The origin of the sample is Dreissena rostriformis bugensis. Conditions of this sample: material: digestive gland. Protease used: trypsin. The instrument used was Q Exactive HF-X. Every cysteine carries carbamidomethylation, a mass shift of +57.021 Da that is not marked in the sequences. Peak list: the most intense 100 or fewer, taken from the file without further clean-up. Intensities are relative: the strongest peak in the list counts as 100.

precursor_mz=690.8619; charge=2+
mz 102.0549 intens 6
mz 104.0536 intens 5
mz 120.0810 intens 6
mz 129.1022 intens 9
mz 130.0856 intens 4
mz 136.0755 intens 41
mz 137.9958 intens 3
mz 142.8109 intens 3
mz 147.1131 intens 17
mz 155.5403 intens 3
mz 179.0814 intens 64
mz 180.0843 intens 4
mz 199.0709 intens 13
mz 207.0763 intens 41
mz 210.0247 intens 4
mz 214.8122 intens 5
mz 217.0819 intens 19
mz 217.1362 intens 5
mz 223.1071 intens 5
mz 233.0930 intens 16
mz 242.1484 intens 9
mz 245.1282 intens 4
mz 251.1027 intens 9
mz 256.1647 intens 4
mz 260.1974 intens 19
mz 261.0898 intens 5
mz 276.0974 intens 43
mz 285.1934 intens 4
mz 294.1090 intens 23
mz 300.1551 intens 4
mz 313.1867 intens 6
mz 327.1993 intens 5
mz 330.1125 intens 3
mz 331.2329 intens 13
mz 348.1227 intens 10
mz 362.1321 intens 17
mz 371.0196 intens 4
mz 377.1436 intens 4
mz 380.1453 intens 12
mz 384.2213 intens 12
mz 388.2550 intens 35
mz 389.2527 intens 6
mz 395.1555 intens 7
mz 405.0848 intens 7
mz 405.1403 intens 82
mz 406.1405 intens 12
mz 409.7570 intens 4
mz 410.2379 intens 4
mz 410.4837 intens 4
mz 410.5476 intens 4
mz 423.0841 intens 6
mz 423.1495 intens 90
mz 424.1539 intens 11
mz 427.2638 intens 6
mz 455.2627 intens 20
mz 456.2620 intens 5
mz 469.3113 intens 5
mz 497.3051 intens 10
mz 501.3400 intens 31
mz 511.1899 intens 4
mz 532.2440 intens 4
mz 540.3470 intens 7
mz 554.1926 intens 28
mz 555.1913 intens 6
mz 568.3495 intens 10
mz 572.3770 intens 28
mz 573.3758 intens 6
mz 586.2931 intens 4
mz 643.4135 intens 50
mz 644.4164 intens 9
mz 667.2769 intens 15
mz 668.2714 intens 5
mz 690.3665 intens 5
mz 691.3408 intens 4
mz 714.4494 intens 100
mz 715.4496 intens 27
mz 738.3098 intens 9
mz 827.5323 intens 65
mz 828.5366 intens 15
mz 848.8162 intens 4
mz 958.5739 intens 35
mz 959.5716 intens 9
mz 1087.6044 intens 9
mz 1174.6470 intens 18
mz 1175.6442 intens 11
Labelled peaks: 147.1131 -> y1 | 260.1974 -> y2 | 331.2329 -> y3 | 388.2550 -> y4 | 501.3400 -> y5 | 572.3770 -> y6 | 643.4135 -> y7 | 714.4494 -> y8 | 827.5323 -> y9 | 958.5739 -> y10 | 1087.6044 -> y11 | 1174.6470 -> y12 | 207.0763 -> b1 | 294.1090 -> b2 | 423.1495 -> b3 | 554.1926 -> b4 | 667.2769 -> b5 | 738.3098 -> b6 | 129.1022 -> y1-H2O | 130.0856 -> y1-NH3 | 276.0974 -> b2-H2O | 405.1403 -> b3-H2O | 179.0814 -> a1 | 395.1555 -> a3 | 199.0709 -> int SE-H2O | 217.0819 -> int SE | 233.0930 -> int EM-CO | 242.1484 -> int ALG | 256.1647 -> int IAA | 261.0898 -> int EM | 313.1867 -> int AALG | 330.1125 -> int SEM-H2O | 348.1227 -> int SEM | 102.0549 -> Imm-E | 104.0536 -> Imm-M | 136.0755 -> Imm-Y | 180.0843 -> a1 isotope | 406.1405 -> b3-H2O isotope | 424.1539 -> b3 isotope | 555.1913 -> b4 isotope | 573.3758 -> y6 isotope | 644.4164 -> y7 isotope | 715.4496 -> y8 isotope | 828.5366 -> y9 isotope | 959.5716 -> y10 isotope | 1175.6442 -> y12 isotope
Putative peptide: (+43.01)-YSEMIAAALGALK, probability 0.90
Monoisotopic mass: 1379.7119 Da
Error: -1.9 ppm
Matched intensity: 82%
Bond coverage: 12 of 12
Precursor neutral mass: 1379.709 Da
Order taken from the database: none